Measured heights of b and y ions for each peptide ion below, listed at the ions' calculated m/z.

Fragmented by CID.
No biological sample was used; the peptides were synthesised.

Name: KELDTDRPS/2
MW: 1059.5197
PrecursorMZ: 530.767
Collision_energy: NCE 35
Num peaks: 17
203.103 80 y2+
258.145 50 b2+
288.143 20 y5++
359.204 410 y3+
371.229 50 b3+
429.719 60 b7++
466.720 30 y8++
474.231 220 y4+
478.246 50 b8++
486.256 410 b4+
575.278 579 y5+
587.304 20 b5+
690.305 529 y6+
702.330 230 b6+
803.389 999 y7+
858.432 140 b7+
932.432 699 y8+

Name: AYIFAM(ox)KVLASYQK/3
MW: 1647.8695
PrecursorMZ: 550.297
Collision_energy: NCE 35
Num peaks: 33
219.621 110 y3++
235.108 170 b2+
263.137 70 y4++
275.171 30 y2+
298.656 20 y5++
348.192 100 b3+
355.198 120 y6++
404.732 20 y7++
421.217 80 b7++
438.235 120 y3+
468.779 90 y8++
470.752 430 b8++
495.260 70 b4+
525.267 350 y4+
527.294 779 b9++
542.297 460 y9++
562.812 170 b10++
566.297 140 b5+
577.816 190 y10++
596.304 629 y5+
606.328 120 b11++
651.350 659 y11++
687.860 50 b12++
707.892 999 y12++
709.388 739 y6+
713.333 90 b6+
751.889 80 b13++
789.423 40 y13++
808.456 20 y7+
841.428 100 b7+
936.551 10 y8+
940.496 130 b8+
1053.580 30 b9+

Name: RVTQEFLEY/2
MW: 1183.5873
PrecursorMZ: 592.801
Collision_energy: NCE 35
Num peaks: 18
182.081 140 y1+
243.145 80 b4++
256.177 10 b2+
311.124 180 y2+
357.224 20 b3+
381.201 60 b6++
424.208 110 y3+
437.743 270 b7++
485.283 80 b4+
502.264 999 b8++
571.276 80 y4+
614.326 140 b5+
700.319 30 y5+
761.394 340 b6+
828.377 10 y6+
874.478 829 b7+
929.425 10 y7+
1003.521 659 b8+

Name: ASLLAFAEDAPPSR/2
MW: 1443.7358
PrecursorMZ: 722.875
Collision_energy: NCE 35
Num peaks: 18
359.204 20 y3+
385.245 10 b4+
456.282 999 b5+
527.294 50 y5+
587.299 30 y11++
603.350 30 b6+
642.321 50 y6+
643.841 20 y12++
674.387 50 b7+
687.357 20 y13++
771.363 60 y7+
803.430 30 b8+
842.400 70 y8+
918.457 50 b9+
989.494 699 b10+
1060.506 40 y10+
1086.547 10 b11+
1270.631 20 b13+